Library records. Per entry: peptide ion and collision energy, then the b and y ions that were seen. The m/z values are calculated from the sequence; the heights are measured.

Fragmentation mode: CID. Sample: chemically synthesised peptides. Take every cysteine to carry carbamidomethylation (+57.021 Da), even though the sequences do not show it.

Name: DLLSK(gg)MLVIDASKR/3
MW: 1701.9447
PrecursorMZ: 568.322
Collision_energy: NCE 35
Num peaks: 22
229.118 10 b(2)+
288.659 1 y(5)++
342.202 3 b(3)+
345.201 4 y(6)++
390.246 2 y(3)+
394.735 3 y(7)++
429.234 1 b(4)+
451.277 2 y(8)++
461.283 6 y(4)+
516.797 5 y(9)++
576.310 9 y(5)+
637.866 7 y(10)++
681.382 85 y(11)++
689.394 10 y(6)+
737.924 100 y(12)++
788.462 4 y(7)+
794.466 4 y(13)++
802.413 1 b(6)+
901.547 2 y(8)+
915.497 2 b(7)+
1014.565 3 b(8)+
1032.587 1 y(9)+

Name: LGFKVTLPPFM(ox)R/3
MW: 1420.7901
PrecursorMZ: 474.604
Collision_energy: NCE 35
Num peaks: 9
332.168 100 y(5)++
380.242 8 b(7)++
428.768 13 b(8)++
566.276 17 y(4)+
626.350 2 y(10)++
646.392 2 b(6)+
654.860 2 y(11)++
663.328 11 y(5)+
759.476 36 b(7)+

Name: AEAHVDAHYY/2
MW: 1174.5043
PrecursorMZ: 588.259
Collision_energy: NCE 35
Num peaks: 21
182.081 1 y(1)+
201.087 3 b(2)+
272.124 1 b(3)+
345.145 37 y(2)+
384.172 3 y(6)++
409.183 14 b(4)+
416.191 81 b(8)++
452.701 35 y(7)++
482.203 7 y(3)+
488.220 83 y(8)++
497.723 100 b(9)++
508.251 19 b(5)+
553.241 33 y(4)+
623.278 42 b(6)+
668.267 23 y(5)+
694.315 14 b(7)+
767.336 28 y(6)+
831.374 71 b(8)+
904.395 9 y(7)+
975.432 8 y(8)+
994.438 1 b(9)+

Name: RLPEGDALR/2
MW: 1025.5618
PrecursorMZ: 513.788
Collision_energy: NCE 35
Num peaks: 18
175.119 18 y(1)+
270.192 7 b(2)+
288.203 2 y(2)+
359.240 100 y(3)+
367.245 1 b(3)+
370.190 2 b(7)++
379.196 6 y(7)++
435.738 2 y(8)++
474.267 2 y(4)+
496.288 35 b(4)+
531.289 19 y(5)+
553.309 3 b(5)+
660.331 2 y(6)+
668.336 97 b(6)+
739.373 18 b(7)+
757.384 30 y(7)+
852.457 20 b(8)+
870.468 14 y(8)+

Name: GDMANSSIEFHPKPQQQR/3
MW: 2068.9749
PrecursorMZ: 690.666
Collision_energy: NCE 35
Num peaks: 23
304.096 5 b(3)+
328.677 3 y(5)++
375.133 6 b(4)+
441.251 9 y(7)++
489.176 3 b(5)+
509.781 7 y(8)++
559.295 10 y(4)+
576.208 3 b(6)+
583.315 13 y(9)++
595.251 2 b(11)++
647.836 17 y(10)++
656.347 6 y(5)+
663.240 3 b(7)+
704.378 19 y(11)++
747.894 42 y(12)++
776.324 2 b(8)+
791.410 57 y(13)++
848.432 100 y(14)++
881.495 3 y(7)+
884.410 48 b(16)++
948.439 5 b(17)++
949.471 12 y(16)++
1189.494 4 b(11)+

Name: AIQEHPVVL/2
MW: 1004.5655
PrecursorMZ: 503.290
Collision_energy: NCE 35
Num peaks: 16
185.128 10 b(2)+
231.170 16 y(2)+
313.187 7 b(3)+
388.208 6 b(7)++
411.229 32 y(7)++
427.292 14 y(4)+
437.743 100 b(8)++
442.230 4 b(4)+
467.771 3 y(8)++
564.350 6 y(5)+
579.289 14 b(5)+
676.341 1 b(6)+
693.393 13 y(6)+
775.410 37 b(7)+
821.452 37 y(7)+
874.478 73 b(8)+

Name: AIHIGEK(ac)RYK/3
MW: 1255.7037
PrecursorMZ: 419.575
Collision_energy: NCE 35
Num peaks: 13
185.128 4 b(2)+
318.695 18 y(4)++
322.187 8 b(3)+
396.224 8 b(7)++
411.727 11 y(6)++
435.271 2 b(4)+
468.269 25 y(7)++
474.275 1 b(8)++
536.799 100 y(8)++
555.806 2 b(9)++
593.341 3 y(9)++
621.336 5 b(6)+
822.447 2 y(6)+